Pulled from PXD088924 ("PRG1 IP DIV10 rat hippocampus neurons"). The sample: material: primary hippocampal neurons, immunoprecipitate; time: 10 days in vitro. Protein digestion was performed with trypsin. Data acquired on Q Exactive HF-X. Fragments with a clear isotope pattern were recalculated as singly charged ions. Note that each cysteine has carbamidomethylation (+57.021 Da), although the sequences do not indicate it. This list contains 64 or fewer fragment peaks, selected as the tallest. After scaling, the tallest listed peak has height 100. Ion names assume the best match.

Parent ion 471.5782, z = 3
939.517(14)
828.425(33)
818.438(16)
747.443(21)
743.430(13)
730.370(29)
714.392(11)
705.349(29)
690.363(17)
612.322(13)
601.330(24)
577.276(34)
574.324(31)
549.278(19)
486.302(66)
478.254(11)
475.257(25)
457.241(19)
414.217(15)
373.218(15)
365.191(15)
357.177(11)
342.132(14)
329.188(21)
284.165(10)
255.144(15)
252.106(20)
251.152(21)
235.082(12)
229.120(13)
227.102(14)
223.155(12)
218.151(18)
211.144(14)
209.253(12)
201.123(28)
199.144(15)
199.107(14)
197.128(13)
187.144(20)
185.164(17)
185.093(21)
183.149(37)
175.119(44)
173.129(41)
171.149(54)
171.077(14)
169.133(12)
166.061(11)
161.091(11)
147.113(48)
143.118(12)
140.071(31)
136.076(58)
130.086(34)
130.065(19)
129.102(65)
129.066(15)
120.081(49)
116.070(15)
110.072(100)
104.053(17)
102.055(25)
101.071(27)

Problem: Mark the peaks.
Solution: 101.07 Imm-Q, 102.06 a1, 104.05 Imm-M, 110.07 Imm-H, 129.10 y1-H2O, 130.09 y1-NH3, 147.11 y1, 201.12 y2-NH3, 218.15 y2, 229.12 y4-H2O++, 329.19 y3-NH3, 357.18 VEQ internal, 365.19 LNH internal, 457.24 y4-H2O, 475.26 y4, 478.25 y8++, 574.32 y5, 577.28 b5-H2O, 690.36 b6-H2O, 705.35 y6, 818.44 y7

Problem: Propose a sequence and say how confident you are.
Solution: ETLNHLMVEQAK (0.99)

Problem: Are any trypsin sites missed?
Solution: It has none.

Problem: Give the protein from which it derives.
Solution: Unconventional myosin-Va (Myo5a, Q9QYF3), residues 1039 to 1050.

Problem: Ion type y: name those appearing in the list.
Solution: y1, y2, y4, y5, y6, y7 and y8.